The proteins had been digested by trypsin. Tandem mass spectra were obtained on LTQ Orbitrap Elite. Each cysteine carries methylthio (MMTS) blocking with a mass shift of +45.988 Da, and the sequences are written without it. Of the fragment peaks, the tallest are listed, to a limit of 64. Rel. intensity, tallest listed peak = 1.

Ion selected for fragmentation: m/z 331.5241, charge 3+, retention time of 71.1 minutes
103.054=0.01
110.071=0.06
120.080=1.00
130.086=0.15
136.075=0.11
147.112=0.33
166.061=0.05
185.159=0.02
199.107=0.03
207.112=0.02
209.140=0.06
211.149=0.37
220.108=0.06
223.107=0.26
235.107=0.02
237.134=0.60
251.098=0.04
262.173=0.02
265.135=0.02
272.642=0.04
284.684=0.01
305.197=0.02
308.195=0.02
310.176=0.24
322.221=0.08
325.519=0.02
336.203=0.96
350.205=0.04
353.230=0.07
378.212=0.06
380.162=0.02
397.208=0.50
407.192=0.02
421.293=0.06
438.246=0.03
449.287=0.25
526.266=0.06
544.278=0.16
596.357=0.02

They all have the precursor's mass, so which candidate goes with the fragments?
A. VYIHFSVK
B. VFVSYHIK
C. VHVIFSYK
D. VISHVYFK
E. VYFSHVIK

Candidate C. The matched b and y ions number 1 for A, 1 for B, 10 for C, 1 for D and 1 for E.

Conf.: near certain
Peak identities:
- 110.07: imm(H)
- 120.08: imm(F)
- 130.09: y1-NH3
- 136.08: imm(Y)
- 147.11: y1
- 199.11: y3^2
- 207.11: internal FS-CO
- 209.14: a2
- 235.11: internal FS
- 237.13: b2
- 272.64: y4^2
- 310.18: y2
- 325.52: p-H2O^3
- 336.20: b3
- 397.21: y3
- 421.29: a4
- 438.25: y7-H2O^2
- 449.29: b4
- 526.27: y4-H2O
- 544.28: y4
- 596.36: b5